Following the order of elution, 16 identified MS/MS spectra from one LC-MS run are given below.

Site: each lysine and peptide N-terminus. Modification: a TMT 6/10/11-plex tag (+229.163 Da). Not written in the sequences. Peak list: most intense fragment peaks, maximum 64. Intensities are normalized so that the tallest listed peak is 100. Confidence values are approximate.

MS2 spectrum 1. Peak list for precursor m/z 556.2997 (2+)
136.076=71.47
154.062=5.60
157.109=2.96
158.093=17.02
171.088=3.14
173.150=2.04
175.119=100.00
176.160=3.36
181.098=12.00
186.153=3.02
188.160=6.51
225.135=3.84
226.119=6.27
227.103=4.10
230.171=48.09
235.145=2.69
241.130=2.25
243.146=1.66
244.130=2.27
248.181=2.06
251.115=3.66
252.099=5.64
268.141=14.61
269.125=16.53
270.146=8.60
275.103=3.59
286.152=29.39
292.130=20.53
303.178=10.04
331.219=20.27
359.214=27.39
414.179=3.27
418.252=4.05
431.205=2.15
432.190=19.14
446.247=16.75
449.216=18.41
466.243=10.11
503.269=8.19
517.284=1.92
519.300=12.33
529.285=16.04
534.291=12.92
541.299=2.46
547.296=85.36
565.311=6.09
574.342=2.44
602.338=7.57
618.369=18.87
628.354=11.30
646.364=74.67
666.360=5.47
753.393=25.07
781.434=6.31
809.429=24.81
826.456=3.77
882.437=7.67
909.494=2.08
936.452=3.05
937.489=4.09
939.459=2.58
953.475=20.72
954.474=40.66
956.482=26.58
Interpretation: ESTVYQR
Match confidence: almost certain
Formula: C45[13C]4H79N12[15N]O16
Annotated peaks: imm(Y) (136.076); y1-H2O (157.109); y1-NH3 (158.093); y1 (175.119); tag ion (230.171); y2-NH3 (286.152); internal YQ (292.130); y2 (303.178); a1 (331.219); b1 (359.214); a2 (418.252); b2 (446.247); y3-NH3 (449.216); y3 (466.243); a3 (519.300); b3-H2O (529.285); b3 (547.296); y4 (565.311); a4 (618.369); b4-H2O (628.354); b4 (646.364); y5 (666.360); y6 (753.393); a5 (781.434); b5 (809.429); a6 (909.494); b6 (937.489)

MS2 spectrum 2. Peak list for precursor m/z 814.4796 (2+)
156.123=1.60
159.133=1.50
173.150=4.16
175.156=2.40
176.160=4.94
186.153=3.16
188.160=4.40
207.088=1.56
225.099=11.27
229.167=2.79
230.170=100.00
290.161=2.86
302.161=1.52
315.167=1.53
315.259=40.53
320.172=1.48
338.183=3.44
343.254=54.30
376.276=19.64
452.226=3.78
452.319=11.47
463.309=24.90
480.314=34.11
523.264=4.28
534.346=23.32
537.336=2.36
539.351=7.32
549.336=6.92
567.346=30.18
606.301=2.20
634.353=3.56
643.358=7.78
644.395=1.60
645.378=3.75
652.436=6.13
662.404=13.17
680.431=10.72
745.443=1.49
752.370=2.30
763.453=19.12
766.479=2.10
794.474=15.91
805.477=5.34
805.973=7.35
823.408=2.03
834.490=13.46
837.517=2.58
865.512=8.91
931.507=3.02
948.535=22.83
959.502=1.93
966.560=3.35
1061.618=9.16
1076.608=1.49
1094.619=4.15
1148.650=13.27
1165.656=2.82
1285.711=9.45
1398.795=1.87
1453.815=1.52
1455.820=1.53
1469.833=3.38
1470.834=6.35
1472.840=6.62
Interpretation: IHSINATQASK
Match confidence: almost certain
Formula: C65[13C]8H124N18[15N]2O21
Annotated peaks: internal HS-H2O (207.088); internal HS (225.099); tag ion (230.170); internal SIN (315.167); a1 (315.259); internal HSI-H2O (320.172); internal HSI (338.183); b1 (343.254); y1 (376.276); internal HSIN (452.226); a2 (452.319); y2 (463.309); b2 (480.314); y3 (534.346); a3 (539.351); b3-H2O (549.336); b3 (567.346); y10-H2O 2+ (634.353); y10 2+ (643.358); y4-H2O (644.395); y4-NH3 (645.378); a4 (652.436); y4 (662.404); b4 (680.431); y5-H2O (745.443); y5 (763.453); a5 (766.479); b5 (794.474); precursor-H2O 2+ (805.477); precursor-NH3 2+ (805.973); y6 (834.490); a6 (837.517); b6 (865.512); y7-NH3 (931.507); y7 (948.535); b7 (966.560); y8 (1061.618); b8-H2O (1076.608); b8 (1094.619); y9 (1148.650); b9 (1165.656); y10 (1285.711)

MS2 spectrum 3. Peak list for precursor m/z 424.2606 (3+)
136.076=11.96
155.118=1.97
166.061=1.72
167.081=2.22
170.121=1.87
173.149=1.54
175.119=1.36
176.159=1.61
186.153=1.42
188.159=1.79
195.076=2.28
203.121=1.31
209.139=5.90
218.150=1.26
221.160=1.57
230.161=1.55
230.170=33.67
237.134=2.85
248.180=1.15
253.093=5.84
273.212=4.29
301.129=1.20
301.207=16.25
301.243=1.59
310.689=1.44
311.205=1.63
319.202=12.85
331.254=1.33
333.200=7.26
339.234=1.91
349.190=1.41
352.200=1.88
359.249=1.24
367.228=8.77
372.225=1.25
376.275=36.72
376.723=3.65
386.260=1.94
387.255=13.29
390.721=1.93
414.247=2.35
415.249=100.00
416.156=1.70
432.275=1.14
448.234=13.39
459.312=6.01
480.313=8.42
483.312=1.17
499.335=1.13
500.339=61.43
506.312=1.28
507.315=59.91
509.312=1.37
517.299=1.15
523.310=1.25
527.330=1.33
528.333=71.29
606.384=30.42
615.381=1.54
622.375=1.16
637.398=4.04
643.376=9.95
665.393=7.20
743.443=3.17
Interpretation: ANIHVMK
Match confidence: almost certain
Formula: C51[13C]8H101N13[15N]2O13S
Annotated peaks: internal HV-CO (209.139); tag ion (230.170); internal HV (237.134); a1 (273.212); b1 (301.207); b4 2+ (333.200); y1-NH3 (359.249); y4 2+ (372.225); y1 (376.275); a2 (387.255); b2 (415.249); a3 (500.339); y2 (507.315); b3 (528.333); y3 (606.384); a4 (637.398); b4 (665.393); y4 (743.443)

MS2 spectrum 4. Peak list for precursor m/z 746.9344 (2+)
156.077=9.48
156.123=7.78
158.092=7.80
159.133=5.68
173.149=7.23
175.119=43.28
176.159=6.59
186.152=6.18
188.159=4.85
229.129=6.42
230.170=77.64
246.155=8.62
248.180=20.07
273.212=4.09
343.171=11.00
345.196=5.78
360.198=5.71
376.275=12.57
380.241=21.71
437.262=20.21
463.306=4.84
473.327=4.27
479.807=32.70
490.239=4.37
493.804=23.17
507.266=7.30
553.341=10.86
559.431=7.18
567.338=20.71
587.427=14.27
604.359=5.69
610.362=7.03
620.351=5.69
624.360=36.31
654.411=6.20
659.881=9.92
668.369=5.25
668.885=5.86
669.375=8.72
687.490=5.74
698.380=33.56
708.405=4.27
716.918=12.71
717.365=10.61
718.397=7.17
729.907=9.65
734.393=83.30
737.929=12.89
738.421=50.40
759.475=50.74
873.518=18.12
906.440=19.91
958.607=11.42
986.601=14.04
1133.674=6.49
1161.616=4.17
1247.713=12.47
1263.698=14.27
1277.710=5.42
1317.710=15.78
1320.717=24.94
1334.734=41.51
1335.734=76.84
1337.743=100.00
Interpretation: KGDNIFNAR
Match confidence: almost certain
Formula: C60[13C]8H111N17[15N]2O18
Annotated peaks: y1-NH3 (158.092); y1 (175.119); y2-NH3 (229.129); tag ion (230.170); y2 (246.155); y3-NH3 (343.171); y3 (360.198); b4 2+ (437.262); y4-NH3 (490.239); b5 2+ (493.804); y4 (507.266); a1 (559.431); b6 2+ (567.338); b1 (587.427); y5 (620.351); b7 2+ (624.360); b8 2+ (659.881); y6-NH3 (717.365); y6 (734.393); precursor-H2O 2+ (737.929); precursor-NH3 2+ (738.421); b3 (759.475); b4 (873.518); y8 (906.440); a5 (958.607); b5 (986.601); b6 (1133.674); b7 (1247.713)

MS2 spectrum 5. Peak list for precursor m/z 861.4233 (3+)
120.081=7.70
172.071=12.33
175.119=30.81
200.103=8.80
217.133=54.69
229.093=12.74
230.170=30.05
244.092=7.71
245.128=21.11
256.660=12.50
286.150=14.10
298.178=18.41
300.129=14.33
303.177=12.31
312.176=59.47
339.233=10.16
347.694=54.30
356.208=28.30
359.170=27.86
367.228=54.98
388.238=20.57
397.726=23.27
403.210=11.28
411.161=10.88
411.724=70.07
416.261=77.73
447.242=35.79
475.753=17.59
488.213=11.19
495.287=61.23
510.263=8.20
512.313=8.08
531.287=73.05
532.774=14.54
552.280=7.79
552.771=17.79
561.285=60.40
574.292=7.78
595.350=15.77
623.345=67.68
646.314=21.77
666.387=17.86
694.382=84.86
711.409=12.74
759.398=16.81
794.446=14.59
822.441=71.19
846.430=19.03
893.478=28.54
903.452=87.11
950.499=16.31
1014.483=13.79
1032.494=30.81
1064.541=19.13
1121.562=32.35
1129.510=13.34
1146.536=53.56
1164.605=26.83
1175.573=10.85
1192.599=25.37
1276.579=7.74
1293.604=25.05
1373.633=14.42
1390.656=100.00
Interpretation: HQQAQAGNGAPFNEGSLDDIQR
Match confidence: almost certain
Formula: C105[13C]4H169N34[15N]O38
Annotated peaks: imm(F) (120.081); internal GN (172.071); y1 (175.119); internal QA (200.103); internal PF-CO (217.133); internal GNG (229.093); tag ion (230.170); internal NE (244.092); internal PF (245.128); y2-NH3 (286.150); internal AGNG (300.129); y2 (303.177); b3 2+ (312.176); a1 (339.233); b4 2+ (347.694); internal PFN (359.170); b1 (367.228); b5-NH3 2+ (403.210); b5 2+ (411.724); y3 (416.261); b6 2+ (447.242); b7 2+ (475.753); internal PFNE (488.213); b2 (495.287); y4 (531.287); b8 2+ (532.774); b9-H2O 2+ (552.280); b9-NH3 2+ (552.771); b9 2+ (561.285); a3 (595.350); b3 (623.345); y5 (646.314); a4 (666.387); b4 (694.382); y6 (759.398); a5 (794.446); b5 (822.441); y7 (846.430); b6 (893.478); y8 (903.452); b7 (950.499); y9-H2O (1014.483); y9 (1032.494); b8 (1064.541); b9 (1121.562); y10-NH3 (1129.510); y10 (1146.536); a10 (1164.605); b10-NH3 (1175.573); b10 (1192.599); y11-NH3 (1276.579); y11 (1293.604); y12-NH3 (1373.633); y12 (1390.656)

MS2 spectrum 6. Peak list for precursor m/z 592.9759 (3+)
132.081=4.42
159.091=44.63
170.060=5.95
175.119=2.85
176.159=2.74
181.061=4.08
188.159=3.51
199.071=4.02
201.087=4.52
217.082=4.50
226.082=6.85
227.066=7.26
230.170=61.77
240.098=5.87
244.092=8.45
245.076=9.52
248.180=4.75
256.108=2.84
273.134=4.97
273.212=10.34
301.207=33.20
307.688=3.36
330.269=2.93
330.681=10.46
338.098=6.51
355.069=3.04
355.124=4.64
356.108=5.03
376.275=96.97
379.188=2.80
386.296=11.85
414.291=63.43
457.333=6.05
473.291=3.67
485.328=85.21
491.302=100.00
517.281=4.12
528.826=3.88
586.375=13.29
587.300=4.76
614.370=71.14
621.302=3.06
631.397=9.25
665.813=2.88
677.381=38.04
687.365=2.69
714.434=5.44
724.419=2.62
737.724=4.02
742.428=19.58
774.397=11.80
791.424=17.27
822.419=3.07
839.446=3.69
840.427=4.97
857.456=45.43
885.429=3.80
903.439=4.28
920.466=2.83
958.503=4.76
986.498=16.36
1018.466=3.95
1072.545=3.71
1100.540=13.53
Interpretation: AIAEQDENWDK
Match confidence: almost certain
Formula: C72[13C]8H123N17[15N]2O26
Annotated peaks: imm(W) (159.091); internal AE (201.087); internal DE-CO (217.082); internal DE-H2O (227.066); tag ion (230.170); internal QD (244.092); internal DE (245.076); a1 (273.212); b1 (301.207); y3-NH3 2+ (330.681); y1 (376.275); a2 (386.296); b2 (414.291); a3 (457.333); y2-H2O (473.291); b3 (485.328); y2 (491.302); a4 (586.375); precursor-NH3 3+ (587.300); b4 (614.370); y3 (677.381); a5 (714.434); b5-H2O (724.419); b5 (742.428); y4-NH3 (774.397); y4 (791.424); b6-H2O (839.446); b6-NH3 (840.427); b6 (857.456); y5-NH3 (903.439); y5 (920.466); a7 (958.503); b7 (986.498); y6-NH3 (1018.466); a8 (1072.545); b8 (1100.540)

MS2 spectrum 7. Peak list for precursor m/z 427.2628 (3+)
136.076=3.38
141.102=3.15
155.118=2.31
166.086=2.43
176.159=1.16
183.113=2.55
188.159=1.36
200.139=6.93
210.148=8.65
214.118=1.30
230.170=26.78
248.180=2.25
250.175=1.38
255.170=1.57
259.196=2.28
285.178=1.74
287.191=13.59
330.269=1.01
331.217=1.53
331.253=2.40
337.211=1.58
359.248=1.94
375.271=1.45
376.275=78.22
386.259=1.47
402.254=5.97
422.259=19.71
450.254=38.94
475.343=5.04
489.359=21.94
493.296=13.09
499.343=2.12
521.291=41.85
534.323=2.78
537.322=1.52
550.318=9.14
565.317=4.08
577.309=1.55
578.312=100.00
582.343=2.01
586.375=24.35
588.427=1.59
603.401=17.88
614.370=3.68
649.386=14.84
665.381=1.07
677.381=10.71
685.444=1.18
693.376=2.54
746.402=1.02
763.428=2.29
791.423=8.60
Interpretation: GYAGVNLK
Match confidence: almost certain
Formula: C53[13C]8H100N12[15N]2O15
Annotated peaks: imm(Y) (136.076); internal VN (214.118); tag ion (230.170); a1 (259.196); b1 (287.191); y1-NH3 (359.248); y1 (376.275); a2 (422.259); b2 (450.254); y2 (489.359); a3 (493.296); b3 (521.291); a4 (550.318); b4 (578.312); y3-NH3 (586.375); y3 (603.401); a5 (649.386); b5 (677.381); y4-NH3 (685.444); a6 (763.428); b6 (791.423)

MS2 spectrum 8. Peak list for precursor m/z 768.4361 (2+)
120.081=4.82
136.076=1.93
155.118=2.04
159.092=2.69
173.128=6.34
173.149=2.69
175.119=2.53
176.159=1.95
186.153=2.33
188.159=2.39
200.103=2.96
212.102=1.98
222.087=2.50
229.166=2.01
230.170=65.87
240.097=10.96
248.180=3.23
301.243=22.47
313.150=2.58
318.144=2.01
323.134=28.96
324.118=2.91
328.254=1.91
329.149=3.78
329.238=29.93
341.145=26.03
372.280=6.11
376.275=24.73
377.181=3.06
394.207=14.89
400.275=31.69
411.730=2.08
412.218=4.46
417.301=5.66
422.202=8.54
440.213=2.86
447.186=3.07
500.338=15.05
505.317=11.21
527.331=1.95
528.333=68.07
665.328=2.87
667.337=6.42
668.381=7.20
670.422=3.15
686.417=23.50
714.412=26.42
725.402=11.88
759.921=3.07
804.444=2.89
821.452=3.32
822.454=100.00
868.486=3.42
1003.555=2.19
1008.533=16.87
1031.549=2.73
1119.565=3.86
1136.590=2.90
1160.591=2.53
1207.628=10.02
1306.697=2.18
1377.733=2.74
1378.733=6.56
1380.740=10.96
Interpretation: VAQWPGYEK
Match confidence: almost certain
Formula: C67[13C]8H112N14[15N]2O18
Annotated peaks: imm(Y) (136.076); imm(W) (159.092); internal AQ (200.103); tag ion (230.170); a1 (301.243); internal PGY (318.144); b1 (329.238); a2 (372.280); y1 (376.275); b2 (400.275); y5 2+ (411.730); internal PGYE (447.186); a3 (500.338); y2 (505.317); b3 (528.333); y3 (668.381); a4 (686.417); b4 (714.412); y4 (725.402); precursor-NH3 2+ (759.921); y5-H2O (804.444); y5 (822.454); b6 (868.486); a7 (1003.555); y6 (1008.533); b7 (1031.549); y7-NH3 (1119.565); y7 (1136.590); b8 (1160.591); y8 (1207.628)

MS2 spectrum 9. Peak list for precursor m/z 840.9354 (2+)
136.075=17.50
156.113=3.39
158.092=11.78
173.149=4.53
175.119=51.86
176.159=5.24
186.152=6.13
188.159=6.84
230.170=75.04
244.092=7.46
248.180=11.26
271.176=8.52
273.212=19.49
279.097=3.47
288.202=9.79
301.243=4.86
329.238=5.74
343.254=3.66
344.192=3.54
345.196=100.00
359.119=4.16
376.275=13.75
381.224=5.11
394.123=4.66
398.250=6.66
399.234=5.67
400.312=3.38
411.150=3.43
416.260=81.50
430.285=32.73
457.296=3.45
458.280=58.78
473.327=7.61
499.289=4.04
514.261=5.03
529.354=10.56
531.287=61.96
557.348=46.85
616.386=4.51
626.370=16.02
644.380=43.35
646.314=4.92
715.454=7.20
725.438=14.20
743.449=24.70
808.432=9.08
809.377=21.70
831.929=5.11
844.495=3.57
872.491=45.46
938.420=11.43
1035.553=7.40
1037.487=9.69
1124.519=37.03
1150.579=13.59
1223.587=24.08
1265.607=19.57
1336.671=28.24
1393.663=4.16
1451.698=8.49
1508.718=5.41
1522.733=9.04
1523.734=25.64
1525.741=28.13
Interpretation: DIVSVEYDDQLR
Match confidence: almost certain
Formula: C70[13C]4H118N17[15N]O26
Annotated peaks: imm(Y) (136.075); y1-NH3 (158.092); y1 (175.119); tag ion (230.170); internal DQ (244.092); y2-NH3 (271.176); internal YD (279.097); y2 (288.202); b1 (345.196); internal DDQ (359.119); internal YDD (394.123); y3-H2O (398.250); y3-NH3 (399.234); y3 (416.260); a2 (430.285); b2 (458.280); y4-NH3 (514.261); a3 (529.354); y4 (531.287); b3 (557.348); a4 (616.386); b4-H2O (626.370); b4 (644.380); y5 (646.314); a5 (715.454); b5-H2O (725.438); b5 (743.449); y6 (809.377); precursor-H2O 2+ (831.929); a6 (844.495); b6 (872.491); y7 (938.420); b7 (1035.553); y8 (1037.487); y9 (1124.519); b8 (1150.579); y10 (1223.587); b9 (1265.607); y11 (1336.671); b10 (1393.663)

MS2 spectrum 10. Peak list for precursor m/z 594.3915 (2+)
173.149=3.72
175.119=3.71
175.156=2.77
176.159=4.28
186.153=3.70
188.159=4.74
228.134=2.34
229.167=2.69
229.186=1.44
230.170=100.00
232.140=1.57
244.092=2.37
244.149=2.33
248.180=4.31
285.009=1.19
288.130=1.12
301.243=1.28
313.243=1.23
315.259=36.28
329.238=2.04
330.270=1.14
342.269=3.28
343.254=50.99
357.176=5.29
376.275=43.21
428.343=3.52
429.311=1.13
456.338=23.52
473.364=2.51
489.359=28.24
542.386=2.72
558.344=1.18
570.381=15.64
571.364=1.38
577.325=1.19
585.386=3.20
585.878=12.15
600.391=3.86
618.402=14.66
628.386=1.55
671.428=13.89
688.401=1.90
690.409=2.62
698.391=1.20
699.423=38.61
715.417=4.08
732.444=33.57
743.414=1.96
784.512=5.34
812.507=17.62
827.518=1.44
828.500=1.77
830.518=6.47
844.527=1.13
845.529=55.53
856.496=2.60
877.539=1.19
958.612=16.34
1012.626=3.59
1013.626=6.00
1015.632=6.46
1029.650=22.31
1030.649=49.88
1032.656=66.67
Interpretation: LLDGAIK
Match confidence: almost certain
Formula: C49[13C]8H100N10[15N]2O14
Annotated peaks: tag ion (230.170); internal DGA (244.092); a1 (315.259); b1 (343.254); internal LDGA (357.176); y1 (376.275); a2 (428.343); b2 (456.338); y2 (489.359); y3-H2O (542.386); b3 (571.364); precursor-H2O 2+ (585.386); precursor-NH3 2+ (585.878); y4-NH3 (600.391); b4 (628.386); a5 (671.428); b5 (699.423); y5-NH3 (715.417); y5 (732.444); a6 (784.512); b6 (812.507); y6-H2O (827.518); y6-NH3 (828.500); y6 (845.529)

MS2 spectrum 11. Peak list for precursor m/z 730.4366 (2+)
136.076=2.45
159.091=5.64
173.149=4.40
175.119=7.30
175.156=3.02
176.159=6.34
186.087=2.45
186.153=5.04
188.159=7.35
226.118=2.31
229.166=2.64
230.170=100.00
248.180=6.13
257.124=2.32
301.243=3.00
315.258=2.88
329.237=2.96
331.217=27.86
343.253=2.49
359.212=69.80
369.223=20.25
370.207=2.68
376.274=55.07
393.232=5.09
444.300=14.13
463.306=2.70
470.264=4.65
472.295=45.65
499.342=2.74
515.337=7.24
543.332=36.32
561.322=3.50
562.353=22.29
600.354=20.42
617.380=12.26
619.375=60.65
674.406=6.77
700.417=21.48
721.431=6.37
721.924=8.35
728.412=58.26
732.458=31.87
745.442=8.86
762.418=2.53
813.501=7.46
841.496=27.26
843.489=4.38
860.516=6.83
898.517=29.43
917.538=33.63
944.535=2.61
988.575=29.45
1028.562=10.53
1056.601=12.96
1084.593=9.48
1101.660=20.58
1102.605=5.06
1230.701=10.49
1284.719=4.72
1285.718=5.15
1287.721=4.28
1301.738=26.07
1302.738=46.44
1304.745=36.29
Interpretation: ELAGQLGWK
Match confidence: almost certain
Formula: C62[13C]8H112N14[15N]2O17
Annotated peaks: imm(W) (159.091); internal GQ (186.087); tag ion (230.170); internal AGQ (257.124); a1 (331.217); b1 (359.212); internal LAGQ (370.207); y1 (376.274); a2 (444.300); b2 (472.295); a3 (515.337); b3 (543.332); y2 (562.353); b4 (600.354); y3 (619.375); a5 (700.417); precursor-H2O 2+ (721.431); precursor-NH3 2+ (721.924); b5 (728.412); y4 (732.458); a6 (813.501); b6 (841.496); y5-NH3 (843.489); y5 (860.516); b7 (898.517); y6 (917.538); y7 (988.575); a8 (1056.601); b8 (1084.593); y8 (1101.660)

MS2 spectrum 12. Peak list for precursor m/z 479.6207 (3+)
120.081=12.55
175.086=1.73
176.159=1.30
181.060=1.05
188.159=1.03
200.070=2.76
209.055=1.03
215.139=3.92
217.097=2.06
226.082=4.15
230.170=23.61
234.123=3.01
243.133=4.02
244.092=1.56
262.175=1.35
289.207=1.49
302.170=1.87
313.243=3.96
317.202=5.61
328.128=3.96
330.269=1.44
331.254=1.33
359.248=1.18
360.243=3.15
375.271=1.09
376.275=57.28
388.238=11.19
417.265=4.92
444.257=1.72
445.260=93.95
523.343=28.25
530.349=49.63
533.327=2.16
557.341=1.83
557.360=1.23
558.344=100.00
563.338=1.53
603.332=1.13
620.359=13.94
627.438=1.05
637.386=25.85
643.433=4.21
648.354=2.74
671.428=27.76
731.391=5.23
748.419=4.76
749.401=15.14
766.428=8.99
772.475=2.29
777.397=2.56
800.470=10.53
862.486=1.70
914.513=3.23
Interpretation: SAGILENFK
Match confidence: almost certain
Formula: C60[13C]8H111N13[15N]2O18
Annotated peaks: imm(F) (120.081); internal LE-CO (215.139); internal EN-H2O (226.082); tag ion (230.170); internal LE (243.133); internal EN (244.092); y2 2+ (262.175); a1 (289.207); b1 (317.202); y1-NH3 (359.248); a2 (360.243); y1 (376.275); b2 (388.238); a3 (417.265); b3 (445.260); y2 (523.343); a4 (530.349); b4 (558.344); y3-NH3 (620.359); y3 (637.386); a5 (643.433); b5 (671.428); y4-H2O (748.419); y4-NH3 (749.401); y4 (766.428); a6 (772.475); b6 (800.470); y5-NH3 (862.486); b7 (914.513)

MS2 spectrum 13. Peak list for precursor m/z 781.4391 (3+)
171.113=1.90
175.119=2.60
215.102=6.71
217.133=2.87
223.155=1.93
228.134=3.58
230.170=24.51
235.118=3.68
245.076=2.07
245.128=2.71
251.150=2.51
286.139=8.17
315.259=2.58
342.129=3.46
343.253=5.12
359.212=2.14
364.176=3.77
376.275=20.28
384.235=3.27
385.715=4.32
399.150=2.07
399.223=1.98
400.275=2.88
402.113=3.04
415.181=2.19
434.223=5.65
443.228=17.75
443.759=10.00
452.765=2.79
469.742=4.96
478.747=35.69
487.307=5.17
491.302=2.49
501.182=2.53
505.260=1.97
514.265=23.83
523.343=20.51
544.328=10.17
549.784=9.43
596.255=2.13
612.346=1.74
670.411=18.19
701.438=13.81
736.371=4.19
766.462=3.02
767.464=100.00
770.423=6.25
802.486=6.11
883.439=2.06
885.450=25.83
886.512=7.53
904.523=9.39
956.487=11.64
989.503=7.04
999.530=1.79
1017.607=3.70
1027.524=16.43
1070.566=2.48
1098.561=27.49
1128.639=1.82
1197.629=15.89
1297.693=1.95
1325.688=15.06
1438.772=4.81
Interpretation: LGSGPEDAAAVQIHPFFK
Match confidence: highly likely
Formula: C103[13C]8H170N24[15N]2O29
Annotated peaks: internal AV (171.113); internal PF-CO (217.133); internal IH-CO (223.155); internal VQ (228.134); tag ion (230.170); internal HP (235.118); internal ED (245.076); internal PF (245.128); internal IH (251.150); a1 (315.259); internal PED (342.129); b1 (343.253); y1 (376.275); y4 2+ (384.235); internal GPED (399.150); b2 (400.275); y5 2+ (452.765); b3 (487.307); y2 (523.343); b4 (544.328); y3 (670.411); y4 (767.464); b6 (770.423); b7 (885.450); y5 (904.523); b8 (956.487); a9 (999.530); y6 (1017.607); b9 (1027.524); a10 (1070.566); b10 (1098.561); y7-NH3 (1128.639); b11 (1197.629); a12 (1297.693); b12 (1325.688); b13 (1438.772)

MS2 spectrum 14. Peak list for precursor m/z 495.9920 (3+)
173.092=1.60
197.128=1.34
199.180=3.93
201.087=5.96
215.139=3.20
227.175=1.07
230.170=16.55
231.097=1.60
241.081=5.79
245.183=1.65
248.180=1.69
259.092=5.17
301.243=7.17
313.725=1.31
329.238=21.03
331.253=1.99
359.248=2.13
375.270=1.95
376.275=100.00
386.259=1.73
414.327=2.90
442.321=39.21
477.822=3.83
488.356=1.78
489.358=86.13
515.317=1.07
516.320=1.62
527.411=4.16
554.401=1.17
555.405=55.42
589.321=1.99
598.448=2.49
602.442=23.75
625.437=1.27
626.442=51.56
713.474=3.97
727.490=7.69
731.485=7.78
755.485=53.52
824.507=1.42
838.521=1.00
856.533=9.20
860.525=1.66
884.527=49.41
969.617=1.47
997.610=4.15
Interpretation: VLLAEELIK
Match confidence: almost certain
Formula: C64[13C]8H126N12[15N]2O18
Annotated peaks: internal AE-CO (173.092); internal LL-CO (199.180); internal AE (201.087); internal LL (227.175); tag ion (230.170); internal EE-CO (231.097); internal EE-H2O (241.081); y2 2+ (245.183); internal EE (259.092); a1 (301.243); b1 (329.238); y1-NH3 (359.248); y1 (376.275); a2 (414.327); b2 (442.321); y2 (489.358); a3 (527.411); b3 (555.405); a4 (598.448); y3 (602.442); b4 (626.442); y4-H2O (713.474); a5 (727.490); y4 (731.485); b5 (755.485); a6 (856.533); y5 (860.525); b6 (884.527); a7 (969.617); b7 (997.610)

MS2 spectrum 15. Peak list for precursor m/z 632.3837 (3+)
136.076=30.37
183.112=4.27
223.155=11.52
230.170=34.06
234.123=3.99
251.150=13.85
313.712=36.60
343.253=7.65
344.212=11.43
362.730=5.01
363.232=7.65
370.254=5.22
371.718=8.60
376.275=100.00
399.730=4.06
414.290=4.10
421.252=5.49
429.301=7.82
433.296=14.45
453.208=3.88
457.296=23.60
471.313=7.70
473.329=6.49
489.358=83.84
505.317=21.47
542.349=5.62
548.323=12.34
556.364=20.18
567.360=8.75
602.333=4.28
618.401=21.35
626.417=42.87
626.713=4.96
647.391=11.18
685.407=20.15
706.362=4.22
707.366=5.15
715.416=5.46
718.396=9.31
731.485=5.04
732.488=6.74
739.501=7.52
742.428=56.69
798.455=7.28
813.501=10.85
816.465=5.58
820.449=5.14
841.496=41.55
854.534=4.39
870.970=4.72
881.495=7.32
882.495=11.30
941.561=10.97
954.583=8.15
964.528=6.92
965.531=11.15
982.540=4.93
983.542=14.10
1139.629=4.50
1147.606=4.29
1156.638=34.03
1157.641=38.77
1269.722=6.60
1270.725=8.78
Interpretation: NIVEGVLSDIHIK
Match confidence: almost certain
Formula: C80[13C]8H149N19[15N]2O24
Annotated peaks: internal IH-CO (223.155); tag ion (230.170); internal IH (251.150); y3 2+ (313.712); b1 (344.212); y4 2+ (370.254); y1 (376.275); a2 (429.301); internal SDIH (453.208); b2 (457.296); y2 (489.358); b3 (556.364); y3 (626.417); precursor-NH3 3+ (626.713); b4 (685.407); y4 (739.501); b5 (742.428); a6 (813.501); b6 (841.496); y5 (854.534); y6 (941.561); b7 (954.583); b9 (1156.638); b9 iso1 (1157.641); b10 (1269.722); b10 iso1 (1270.725)

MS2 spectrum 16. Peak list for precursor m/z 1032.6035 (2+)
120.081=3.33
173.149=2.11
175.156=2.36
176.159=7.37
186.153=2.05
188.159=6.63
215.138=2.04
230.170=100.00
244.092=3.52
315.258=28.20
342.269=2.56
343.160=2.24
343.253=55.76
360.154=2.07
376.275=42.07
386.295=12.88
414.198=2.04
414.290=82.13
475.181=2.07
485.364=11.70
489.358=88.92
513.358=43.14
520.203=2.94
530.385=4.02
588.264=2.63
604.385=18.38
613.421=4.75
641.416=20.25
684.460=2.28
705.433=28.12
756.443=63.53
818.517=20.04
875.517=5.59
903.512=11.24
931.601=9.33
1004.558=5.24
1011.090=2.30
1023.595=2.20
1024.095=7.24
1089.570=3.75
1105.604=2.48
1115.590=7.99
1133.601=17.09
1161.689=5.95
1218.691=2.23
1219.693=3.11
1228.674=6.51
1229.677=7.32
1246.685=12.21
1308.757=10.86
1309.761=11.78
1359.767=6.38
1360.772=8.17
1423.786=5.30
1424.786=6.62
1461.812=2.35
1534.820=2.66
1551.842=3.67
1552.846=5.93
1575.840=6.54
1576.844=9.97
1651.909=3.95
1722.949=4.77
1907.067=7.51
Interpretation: LAVQDFETLLTDLK
Match confidence: almost certain
Formula: C89[13C]8H160N18[15N]2O28
Annotated peaks: imm(F) (120.081); internal TL (215.138); tag ion (230.170); internal QD (244.092); a1 (315.258); internal VQD (343.160); b1 (343.253); y1 (376.275); a2 (386.295); internal AVQD (414.198); b2 (414.290); a3 (485.364); y2 (489.358); b3 (513.358); internal QDFE (520.203); y3 (604.385); a4 (613.421); b4 (641.416); y4 (705.433); b5 (756.443); y5 (818.517); a6 (875.517); b6 (903.512); y6 (931.601); precursor-H2O 2+ (1023.595); precursor-NH3 2+ (1024.095); a8 (1105.604); b8-H2O (1115.590); b8 (1133.601); y8 (1161.689); a9 (1218.691); a9 iso1 (1219.693); b9-H2O (1228.674); b9-H2O iso1 (1229.677); b9 (1246.685); y9 (1308.757); y9 iso1 (1309.761); b10 (1359.767); b10 iso1 (1360.772); y10 (1423.786); y10 iso1 (1424.786); y11-NH3 (1534.820); y11 (1551.842); y11 iso1 (1552.846); b12 (1575.840); b12 iso1 (1576.844)

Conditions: The sample comes from Drosophila melanogaster. Experimental condition: run type: fraction series; strain: w1118; material: thorax (skeletal muscle), male; mixed conditions: age 1 week and 8 weeks; fraction: 1. Protease for the digest: trypsin. Tandem mass spectra were obtained on Orbitrap Fusion by means of HCD fragmentation.